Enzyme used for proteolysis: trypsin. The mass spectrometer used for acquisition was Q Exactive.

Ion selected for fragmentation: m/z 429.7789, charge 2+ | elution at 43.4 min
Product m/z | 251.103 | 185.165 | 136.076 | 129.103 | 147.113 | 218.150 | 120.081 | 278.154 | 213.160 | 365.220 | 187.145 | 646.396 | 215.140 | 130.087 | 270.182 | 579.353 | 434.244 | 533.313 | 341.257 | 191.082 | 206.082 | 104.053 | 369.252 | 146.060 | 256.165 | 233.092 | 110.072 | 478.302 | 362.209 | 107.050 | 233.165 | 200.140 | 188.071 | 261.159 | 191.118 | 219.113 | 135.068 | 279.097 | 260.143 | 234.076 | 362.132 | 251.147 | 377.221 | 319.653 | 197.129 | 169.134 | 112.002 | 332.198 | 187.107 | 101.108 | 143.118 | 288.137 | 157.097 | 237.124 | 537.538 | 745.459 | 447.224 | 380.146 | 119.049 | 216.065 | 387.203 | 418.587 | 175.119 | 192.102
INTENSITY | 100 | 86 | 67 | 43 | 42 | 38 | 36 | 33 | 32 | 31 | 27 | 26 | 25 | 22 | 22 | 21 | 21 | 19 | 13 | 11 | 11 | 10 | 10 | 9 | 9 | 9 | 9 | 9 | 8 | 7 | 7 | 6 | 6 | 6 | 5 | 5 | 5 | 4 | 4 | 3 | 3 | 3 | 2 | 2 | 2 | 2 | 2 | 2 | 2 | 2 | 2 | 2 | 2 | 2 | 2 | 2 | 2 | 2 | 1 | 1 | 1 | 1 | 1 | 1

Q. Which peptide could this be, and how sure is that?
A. LVIVGVMK (0.99)

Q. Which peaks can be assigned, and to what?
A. y1 = 147.11; y2 = 278.15; y3 = 377.22; y4 = 434.24; y5 = 533.31; y6 = 646.40; y7 = 745.46; b2 = 213.16; y1-H2O = 129.10; y1-NH3 = 130.09; y2-H2O = 260.14; a2 = 185.17; int. VGV = 256.17; int. IVG = 270.18; int. GVM = 288.14; int. VIVG = 369.25; immonium K = 101.11; immonium M = 104.05
Probably co-isolated: DYTLFAK, 2+, precursor 429.22. Ions: y2 = 218.15; b2 = 279.10; y3 = 365.22; b3 = 380.15; y4 = 478.30; y5 = 579.35